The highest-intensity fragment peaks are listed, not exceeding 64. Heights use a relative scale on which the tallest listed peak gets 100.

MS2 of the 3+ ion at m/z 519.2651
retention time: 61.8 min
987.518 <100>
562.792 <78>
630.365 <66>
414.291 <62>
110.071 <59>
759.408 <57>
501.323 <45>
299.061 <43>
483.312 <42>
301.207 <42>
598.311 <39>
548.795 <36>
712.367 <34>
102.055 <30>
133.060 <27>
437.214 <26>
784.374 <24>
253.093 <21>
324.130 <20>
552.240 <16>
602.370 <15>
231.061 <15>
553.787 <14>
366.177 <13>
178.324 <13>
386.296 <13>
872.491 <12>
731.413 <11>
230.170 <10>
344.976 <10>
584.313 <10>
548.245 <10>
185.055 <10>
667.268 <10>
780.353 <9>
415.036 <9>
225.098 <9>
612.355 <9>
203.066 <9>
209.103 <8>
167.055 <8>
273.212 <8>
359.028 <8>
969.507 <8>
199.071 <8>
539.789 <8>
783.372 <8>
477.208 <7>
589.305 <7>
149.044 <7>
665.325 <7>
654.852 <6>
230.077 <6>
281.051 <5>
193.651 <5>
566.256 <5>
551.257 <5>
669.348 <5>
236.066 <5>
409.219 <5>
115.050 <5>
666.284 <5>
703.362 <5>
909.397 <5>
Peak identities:
301.207	b1
414.291	b2
501.323	b3
630.365	b4
759.408	b5
872.491	b6
987.518	b7
562.792	b8(2+)
598.311	b9(2+)
654.852	b10(2+)
230.077	y2-H2O
231.061	y2-NH3
551.257	y5-H2O
552.240	y5-NH3
666.284	y6-H2O
667.268	y6-NH3
780.353	y7-NH3
909.397	y8-NH3
483.312	b3-H2O
612.355	b4-H2O
969.507	b7-H2O
553.787	b8-H2O(2+)
589.305	b9-H2O(2+)
703.362	b11-NH3(2+)
273.212	a1
386.296	a2
602.370	a4
731.413	a5
209.103	internal HA
225.098	internal DH-CO
253.093	internal DH
324.130	internal DHA
366.177	internal LDH
437.214	internal LDHA
102.055	Imm-E
110.071	Imm-H
230.170	tag ion
Rank 1: (tmt)-AISEELDHALND [99%]
Molecular formula: C63[13C]4H107N16[15N]O25
Intensity explained: 73%
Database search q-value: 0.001
Protein match: Tropomyosin alpha-1 chain (Tpm1, P58771)
Location: 269-280
Peptide ends: one end was not made by the enzyme
Residues the ladder does not order: N11-D12

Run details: Origin (species): Mus musculus. Experimental condition: strain: C57BL/6J; material: quadriceps muscle; extract: TiO2 phosphopeptide enrichment (acetyl-lysine flow-through); sex: female; mixed groups: young, aged, aged + Corylin, pooled reference. The digest was prepared with trypsin. These spectra were measured on Orbitrap Fusion Lumos.